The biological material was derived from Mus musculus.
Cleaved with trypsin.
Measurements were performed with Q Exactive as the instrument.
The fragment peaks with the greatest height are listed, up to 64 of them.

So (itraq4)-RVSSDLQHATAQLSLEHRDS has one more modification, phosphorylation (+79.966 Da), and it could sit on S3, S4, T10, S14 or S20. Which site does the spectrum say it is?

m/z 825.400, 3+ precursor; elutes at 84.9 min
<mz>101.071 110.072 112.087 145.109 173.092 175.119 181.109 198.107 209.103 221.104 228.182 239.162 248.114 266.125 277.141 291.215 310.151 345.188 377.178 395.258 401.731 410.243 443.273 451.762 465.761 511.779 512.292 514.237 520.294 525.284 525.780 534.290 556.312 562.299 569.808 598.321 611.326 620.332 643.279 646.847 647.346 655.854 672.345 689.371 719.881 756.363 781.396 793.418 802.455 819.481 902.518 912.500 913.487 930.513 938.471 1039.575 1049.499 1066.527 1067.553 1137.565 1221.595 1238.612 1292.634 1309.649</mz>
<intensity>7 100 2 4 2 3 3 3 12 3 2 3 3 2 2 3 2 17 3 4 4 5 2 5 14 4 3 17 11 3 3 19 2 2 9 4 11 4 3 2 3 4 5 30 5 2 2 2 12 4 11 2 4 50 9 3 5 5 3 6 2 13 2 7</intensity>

A fit to b10++ at 620.332, b11++ at 655.854 and b12++ at 719.881 is obtained with S14 and not with T10. Placement on S14 fits y3 at 377.178, y4 at 514.237 and y5 at 643.279; placement on S20 does not. Localization to S14 is in line with b8++ at 534.290, b5 at 689.371 and b7 at 930.513; localization to S4 is not. The modified site is S14, giving (itraq4)-RVSSDLQHATAQLS(ph)LEHRDS.

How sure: very strong
Annotation:
  101.071 imm. Q
  110.072 imm. H
  112.087 imm. R-NH3
  145.109 whole tag
  173.092 internal-AT
  181.109 internal-HA-CO
  209.103 internal-HA
  266.125 internal-QH
  310.151 internal-HAT
  345.188 b5++
  377.178 y3
  401.731 b6++
  465.761 b7++
  514.237 y4
  525.284 b8-H2O++
  525.780 b8-NH3++
  534.290 b8++
  569.808 b9++
  611.326 b10-H2O++
  620.332 b10++
  643.279 y5
  646.847 b11-H2O++
  647.346 b11-H2O++ isotope
  655.854 b11++
  672.345 b5-NH3
  689.371 b5
  719.881 b12++
  756.363 y6
  802.455 b6
  902.518 a7
  912.500 b7-H2O
  913.487 b7-NH3
  930.513 b7
  938.471 y8-H3PO4
  1066.527 y9-H3PO4
  1137.565 y10-H3PO4
  1238.612 y11-H3PO4
  1309.649 y12-H3PO4